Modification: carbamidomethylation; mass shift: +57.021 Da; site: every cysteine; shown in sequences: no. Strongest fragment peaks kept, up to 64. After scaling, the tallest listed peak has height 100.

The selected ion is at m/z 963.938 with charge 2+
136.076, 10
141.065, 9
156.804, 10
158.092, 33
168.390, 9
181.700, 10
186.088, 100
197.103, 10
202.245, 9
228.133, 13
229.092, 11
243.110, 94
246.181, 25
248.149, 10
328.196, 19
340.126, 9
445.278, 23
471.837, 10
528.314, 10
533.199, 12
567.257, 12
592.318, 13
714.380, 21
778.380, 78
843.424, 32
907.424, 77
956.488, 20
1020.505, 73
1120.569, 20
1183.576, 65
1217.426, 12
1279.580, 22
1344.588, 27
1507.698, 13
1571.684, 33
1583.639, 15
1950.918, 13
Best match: NAGINNCYLEGEM(+15.99)AQVK
Confidence in the match: high
Elemental formula: C79H127N23O29S2
Theoretical neutral mass: 1925.8611 Da
Matched intensity: 75%
Bonds covered: 10 of 16
Protein: ATP-dependent RNA helicase SrmB (srmB, A0A7H8UE11)
Residues: 270-286
Stretches of unproven order: N1-A2, N5-C7, G11-E12, A14-Q15, V16-K17
Annotation:
246.181	y2 +VK
445.278	y4 +AQ
592.318	y5 +M(+15.99)
778.380	y7 +GE
907.424	y8 +E
1020.505	y9 +L
1183.576	y10 +Y
1571.684	y13 +NNC
186.088	b2 +NA
243.110	b3 +G
528.314	y5-CH4SO
714.380	y7-CH4SO
843.424	y8-CH4SO
1507.698	y13-CH4SO
567.257	b6-NH3
158.092	a2
228.133	internal-IN
229.092	internal-NN
136.076	Y immonium

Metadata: Organism: Enterobacter cloacae. Sample conditions: strain: ATCC 23355; material: cell lysate; extract: streptavidin enrichment of click-labelled proteins. Peptides were generated by digestion with trypsin. Tandem mass spectra were obtained on Q Exactive Plus. Charge deconvolution was applied to those fragments whose charge was readable.